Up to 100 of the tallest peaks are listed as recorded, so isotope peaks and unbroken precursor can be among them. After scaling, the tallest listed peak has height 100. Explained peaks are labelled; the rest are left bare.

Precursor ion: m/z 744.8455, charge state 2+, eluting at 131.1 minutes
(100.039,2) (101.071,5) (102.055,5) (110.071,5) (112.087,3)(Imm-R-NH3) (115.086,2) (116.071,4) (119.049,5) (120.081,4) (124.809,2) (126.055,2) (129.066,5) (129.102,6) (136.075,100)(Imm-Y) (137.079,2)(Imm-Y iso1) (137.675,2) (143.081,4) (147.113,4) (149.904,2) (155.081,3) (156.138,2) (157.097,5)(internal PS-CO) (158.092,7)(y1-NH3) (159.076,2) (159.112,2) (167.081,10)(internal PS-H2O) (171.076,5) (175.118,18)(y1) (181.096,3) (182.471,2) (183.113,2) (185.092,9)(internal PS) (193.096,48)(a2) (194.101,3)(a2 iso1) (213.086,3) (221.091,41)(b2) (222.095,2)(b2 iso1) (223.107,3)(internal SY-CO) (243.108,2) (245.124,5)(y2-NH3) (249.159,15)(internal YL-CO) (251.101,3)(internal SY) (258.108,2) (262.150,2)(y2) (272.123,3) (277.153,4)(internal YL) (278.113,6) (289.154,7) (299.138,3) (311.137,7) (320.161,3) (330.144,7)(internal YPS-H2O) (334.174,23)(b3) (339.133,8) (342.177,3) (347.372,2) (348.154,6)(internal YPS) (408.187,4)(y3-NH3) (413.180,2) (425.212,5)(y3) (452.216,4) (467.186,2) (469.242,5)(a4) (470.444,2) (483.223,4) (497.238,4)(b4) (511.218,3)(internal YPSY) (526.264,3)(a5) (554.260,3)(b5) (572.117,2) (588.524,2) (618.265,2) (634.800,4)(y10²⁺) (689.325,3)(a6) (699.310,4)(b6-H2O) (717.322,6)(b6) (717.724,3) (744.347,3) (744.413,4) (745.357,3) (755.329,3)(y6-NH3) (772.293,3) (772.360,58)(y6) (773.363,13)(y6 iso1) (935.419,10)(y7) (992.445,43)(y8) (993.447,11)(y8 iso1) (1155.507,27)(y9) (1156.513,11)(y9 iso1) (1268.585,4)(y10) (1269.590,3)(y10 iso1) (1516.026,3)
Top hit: GYLYGYPSYYSR (99%)
Modifications: none
Elemental formula: C72H93N15O20
Calculated monoisotopic mass: 1487.6721 Da
Mass error: +2.9 ppm
Matched intensity: 76%
Cleavages seen: 8 of 11
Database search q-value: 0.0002
From protein: Bm9618 (Bm9618, A0A0H5S5G3)
Position in protein: 110-121
Protein's organism: Brugia malayi
Residues whose order the peaks leave open: G1-Y2, P7-Y9

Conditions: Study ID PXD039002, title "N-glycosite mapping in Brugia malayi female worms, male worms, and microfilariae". The origin of the sample is Brugia malayi. Recorded for this sample: material: whole worms; time: adult male; treatment: PNGase F deglycosylation in 18O water; extract: total tryptic peptides (no enrichment). Digestion: trypsin. The mass spectrometer was Q Exactive.